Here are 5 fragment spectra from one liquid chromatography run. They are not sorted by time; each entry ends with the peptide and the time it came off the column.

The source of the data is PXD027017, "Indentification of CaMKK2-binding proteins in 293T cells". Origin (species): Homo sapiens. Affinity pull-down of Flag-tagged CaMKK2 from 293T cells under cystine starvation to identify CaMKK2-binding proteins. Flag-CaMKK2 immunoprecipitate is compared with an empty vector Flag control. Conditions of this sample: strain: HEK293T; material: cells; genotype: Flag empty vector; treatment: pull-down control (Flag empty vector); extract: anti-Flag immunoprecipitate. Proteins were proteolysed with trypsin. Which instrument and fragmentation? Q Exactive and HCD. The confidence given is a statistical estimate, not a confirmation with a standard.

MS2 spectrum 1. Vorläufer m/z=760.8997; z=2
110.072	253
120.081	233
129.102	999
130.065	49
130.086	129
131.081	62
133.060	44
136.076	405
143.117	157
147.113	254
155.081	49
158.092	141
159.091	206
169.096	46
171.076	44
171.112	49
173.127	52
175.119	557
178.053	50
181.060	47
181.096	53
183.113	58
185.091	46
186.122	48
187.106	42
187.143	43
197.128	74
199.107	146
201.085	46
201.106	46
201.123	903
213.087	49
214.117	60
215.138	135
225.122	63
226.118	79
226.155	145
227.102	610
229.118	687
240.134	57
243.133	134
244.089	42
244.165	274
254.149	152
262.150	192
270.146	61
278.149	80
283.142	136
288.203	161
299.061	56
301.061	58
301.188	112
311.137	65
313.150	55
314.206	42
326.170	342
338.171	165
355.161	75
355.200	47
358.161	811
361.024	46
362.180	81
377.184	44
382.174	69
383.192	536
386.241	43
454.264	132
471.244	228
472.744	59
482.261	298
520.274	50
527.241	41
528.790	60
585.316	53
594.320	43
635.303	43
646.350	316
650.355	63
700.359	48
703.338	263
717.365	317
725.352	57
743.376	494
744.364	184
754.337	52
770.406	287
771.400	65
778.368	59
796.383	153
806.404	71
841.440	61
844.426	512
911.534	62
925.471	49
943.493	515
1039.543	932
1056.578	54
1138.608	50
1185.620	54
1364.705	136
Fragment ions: {"147.113": "y1 +K", "244.165": "y2 +P", "386.241": "y4 +AA", "770.406": "y8", "841.440": "y9 +A", "1039.543": "y11 +PT", "520.274": "y11^2+", "1138.608": "y12 +V", "1364.705": "y14 +PE", "254.149": "b2 +(+57.02)-VP", "383.192": "b3 +E", "482.261": "b4 +V", "130.086": "y1-17", "129.102": "a1", "226.155": "a2", "355.200": "a3", "454.264": "a4", "240.134": "internal APA", "270.146": "internal PTA", "326.170": "internal PEV", "355.161": "internal DAAP"}
Interpretation: (+57.02)-VPEVPTAPATDAAPK
Assignment confidence: 0.90
Retention time: 31.1 min

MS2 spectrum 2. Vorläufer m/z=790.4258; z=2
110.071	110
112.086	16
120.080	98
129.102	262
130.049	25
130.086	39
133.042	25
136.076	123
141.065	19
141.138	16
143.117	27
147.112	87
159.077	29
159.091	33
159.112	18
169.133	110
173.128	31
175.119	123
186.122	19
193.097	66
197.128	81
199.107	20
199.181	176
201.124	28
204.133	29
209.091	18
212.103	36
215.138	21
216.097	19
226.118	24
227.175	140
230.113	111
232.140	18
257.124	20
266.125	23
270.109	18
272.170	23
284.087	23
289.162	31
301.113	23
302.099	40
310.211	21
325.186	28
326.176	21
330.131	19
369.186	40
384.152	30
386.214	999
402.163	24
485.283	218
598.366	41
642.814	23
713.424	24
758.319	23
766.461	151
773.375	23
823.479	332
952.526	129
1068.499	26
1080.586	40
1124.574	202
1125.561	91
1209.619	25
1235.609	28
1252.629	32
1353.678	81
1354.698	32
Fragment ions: {"175.119": "y1 +R", "232.140": "y2 +G", "289.162": "y3 +G", "386.214": "y4 +P", "485.283": "y5 +V", "598.366": "y6 +L", "766.461": "y8 +PA", "823.479": "y9 +G", "952.526": "y10 +E", "1124.574": "y11 +D(+57.02)", "1252.629": "y12 +Q", "1353.678": "y13 +T", "227.175": "b2 +LL", "369.186": "y4-17", "1235.609": "y12-17", "310.211": "b3-18", "199.181": "a2", "169.133": "internal VP-28", "197.128": "internal VP", "212.103": "internal PGG", "215.138": "internal LT", "226.118": "internal GPA", "230.113": "internal TQ", "284.087": "internal D(+57.02)E-18", "301.113": "internal QD(+57.02)", "302.099": "internal D(+57.02)E", "384.152": "internal TQD(+57.02)-18", "402.163": "internal TQD(+57.02)", "112.086": "immonium R-17"}
Interpretation: LLTQD(+57.02)EGPALVPGGR
Assignment confidence: 0.90
Retention time: 37.9 min

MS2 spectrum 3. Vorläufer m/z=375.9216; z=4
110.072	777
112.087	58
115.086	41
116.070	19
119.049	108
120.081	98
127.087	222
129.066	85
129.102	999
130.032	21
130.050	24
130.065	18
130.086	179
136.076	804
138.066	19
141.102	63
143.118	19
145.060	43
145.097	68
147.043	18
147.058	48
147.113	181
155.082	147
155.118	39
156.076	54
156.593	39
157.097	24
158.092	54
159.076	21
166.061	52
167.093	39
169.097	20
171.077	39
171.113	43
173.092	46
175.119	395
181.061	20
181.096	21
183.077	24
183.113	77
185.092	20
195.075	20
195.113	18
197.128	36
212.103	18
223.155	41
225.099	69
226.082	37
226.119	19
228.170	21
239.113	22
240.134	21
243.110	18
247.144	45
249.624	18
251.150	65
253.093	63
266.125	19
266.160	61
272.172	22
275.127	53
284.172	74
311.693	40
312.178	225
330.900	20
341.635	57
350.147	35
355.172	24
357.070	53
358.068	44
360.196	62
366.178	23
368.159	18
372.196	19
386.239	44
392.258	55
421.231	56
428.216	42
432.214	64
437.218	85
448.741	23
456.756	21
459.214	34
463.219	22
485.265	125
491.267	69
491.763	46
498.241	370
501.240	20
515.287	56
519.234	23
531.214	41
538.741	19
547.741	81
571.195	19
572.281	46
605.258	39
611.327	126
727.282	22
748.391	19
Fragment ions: {"175.119": "y1 +R", "312.178": "y2 +H", "156.593": "y2^2+", "498.241": "y4 +GE", "249.624": "y4^2+", "611.327": "y5 +I", "748.391": "y6 +H", "432.214": "y7^2+ +D", "519.234": "y8^2+ +C(+71.04)", "547.741": "y9^2+ +G", "605.258": "y10^2+ +D", "158.092": "y1-17", "538.741": "y9-18^2+", "366.178": "internal DHI", "437.218": "internal HIGE", "110.072": "immonium H", "112.087": "immonium R-17", "136.076": "immonium Y"}
Interpretation: YKDGC(+71.04)DHIGEHR
Assignment confidence: 0.90
Retention time: 10.8 min

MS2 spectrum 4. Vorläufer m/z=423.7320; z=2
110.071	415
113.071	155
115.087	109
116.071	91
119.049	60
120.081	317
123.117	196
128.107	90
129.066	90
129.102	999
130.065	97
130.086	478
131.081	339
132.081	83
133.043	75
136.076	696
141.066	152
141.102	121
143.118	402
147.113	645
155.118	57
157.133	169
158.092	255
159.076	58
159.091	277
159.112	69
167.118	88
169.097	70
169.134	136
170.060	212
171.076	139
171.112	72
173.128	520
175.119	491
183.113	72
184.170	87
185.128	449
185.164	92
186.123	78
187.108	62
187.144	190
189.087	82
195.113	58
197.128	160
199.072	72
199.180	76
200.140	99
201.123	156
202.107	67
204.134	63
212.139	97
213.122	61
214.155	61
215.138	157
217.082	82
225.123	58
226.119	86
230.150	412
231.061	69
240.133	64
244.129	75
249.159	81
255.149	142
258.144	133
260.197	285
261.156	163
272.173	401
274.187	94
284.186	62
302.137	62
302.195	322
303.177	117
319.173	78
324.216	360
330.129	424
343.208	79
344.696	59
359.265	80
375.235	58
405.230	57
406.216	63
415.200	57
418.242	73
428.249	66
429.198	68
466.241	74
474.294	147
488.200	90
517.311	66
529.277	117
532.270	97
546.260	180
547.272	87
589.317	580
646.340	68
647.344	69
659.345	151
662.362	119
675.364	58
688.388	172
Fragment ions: {"147.113": "y1 +K", "260.197": "y2 +I", "359.265": "y3 +V", "474.294": "y4 +D", "589.317": "y5 +D", "688.388": "y6 +V", "344.696": "y6^2+", "159.076": "b1 +(+57.02)-T", "258.144": "b2 +V", "488.200": "b4 +DD", "129.102": "y1-18", "130.086": "y1-17", "240.133": "b2-18", "131.081": "a1", "230.150": "a2", "330.129": "internal VDD", "429.198": "internal VDDV"}
Interpretation: (+57.02)-TVDDVIK
Assignment confidence: 0.85
Lower-ranked matches: something unlisted (prob. 0.15)
Retention time: 18.5 min

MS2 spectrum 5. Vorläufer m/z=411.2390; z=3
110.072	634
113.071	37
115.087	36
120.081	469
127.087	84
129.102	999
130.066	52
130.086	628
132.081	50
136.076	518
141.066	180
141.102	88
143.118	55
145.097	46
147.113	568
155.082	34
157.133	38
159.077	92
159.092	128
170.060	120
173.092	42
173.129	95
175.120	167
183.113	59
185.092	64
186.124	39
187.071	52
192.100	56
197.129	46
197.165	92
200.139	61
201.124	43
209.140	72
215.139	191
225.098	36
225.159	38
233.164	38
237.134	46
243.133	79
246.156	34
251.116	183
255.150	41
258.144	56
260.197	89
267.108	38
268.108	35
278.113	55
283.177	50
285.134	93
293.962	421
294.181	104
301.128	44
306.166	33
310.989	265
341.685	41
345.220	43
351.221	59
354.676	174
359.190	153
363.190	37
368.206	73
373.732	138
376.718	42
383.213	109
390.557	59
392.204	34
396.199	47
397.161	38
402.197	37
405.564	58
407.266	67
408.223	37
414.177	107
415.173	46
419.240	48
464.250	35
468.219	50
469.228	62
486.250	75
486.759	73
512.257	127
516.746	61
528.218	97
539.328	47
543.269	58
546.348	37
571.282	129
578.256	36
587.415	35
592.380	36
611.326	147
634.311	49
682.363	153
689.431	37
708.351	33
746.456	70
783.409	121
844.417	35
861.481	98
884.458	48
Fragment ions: {"147.113": "y1 +K", "260.197": "y2 +L", "407.266": "y3 +F", "592.380": "y4 +K(+57.02)", "689.431": "y5 +P", "345.220": "y5^2+", "746.456": "y6 +G", "373.732": "y6^2+", "861.481": "y7 +D", "486.250": "b4", "543.269": "b5 +G", "486.759": "b8^2+ +PK(+57.02)F", "129.102": "y1-18", "130.086": "y1-17", "225.159": "b2-17", "469.228": "b4-17", "405.564": "precursor-17^3+", "120.081": "immonium F"}
Interpretation: KLEDGPK(+57.02)FLK
Assignment confidence: 0.90
Retention time: 20.5 min